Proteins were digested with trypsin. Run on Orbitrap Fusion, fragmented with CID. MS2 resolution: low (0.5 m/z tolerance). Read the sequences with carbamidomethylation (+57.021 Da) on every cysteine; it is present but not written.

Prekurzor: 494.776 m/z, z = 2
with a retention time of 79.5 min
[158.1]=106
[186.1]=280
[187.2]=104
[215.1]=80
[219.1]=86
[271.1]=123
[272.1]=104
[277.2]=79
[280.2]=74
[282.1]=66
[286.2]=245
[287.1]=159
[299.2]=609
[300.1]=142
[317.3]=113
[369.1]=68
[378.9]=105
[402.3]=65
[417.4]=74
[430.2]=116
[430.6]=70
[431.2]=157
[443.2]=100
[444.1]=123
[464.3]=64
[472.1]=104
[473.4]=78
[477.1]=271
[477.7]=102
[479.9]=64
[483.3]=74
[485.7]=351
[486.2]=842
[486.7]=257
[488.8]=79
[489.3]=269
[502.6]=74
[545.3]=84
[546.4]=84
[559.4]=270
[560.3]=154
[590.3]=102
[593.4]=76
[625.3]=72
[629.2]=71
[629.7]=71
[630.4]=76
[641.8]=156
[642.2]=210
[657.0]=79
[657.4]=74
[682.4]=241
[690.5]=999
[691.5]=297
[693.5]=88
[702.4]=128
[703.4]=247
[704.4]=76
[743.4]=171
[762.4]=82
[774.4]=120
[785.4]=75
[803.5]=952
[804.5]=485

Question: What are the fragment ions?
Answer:
  317.3 y_3
  559.4 y_5
  280.2 y_5 2+
  690.5 y_6
  803.5 y_7
  186.1 b_2
  299.2 b_3
  430.2 b_4
  785.4 y_7-H2O
  282.1 b_3-NH3
  158.1 a_2
  486.2 p-H2O 2+
  691.5 y_6 isotope
  804.5 y_7 isotope

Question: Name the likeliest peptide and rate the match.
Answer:
#1 NALMEIGLK	99%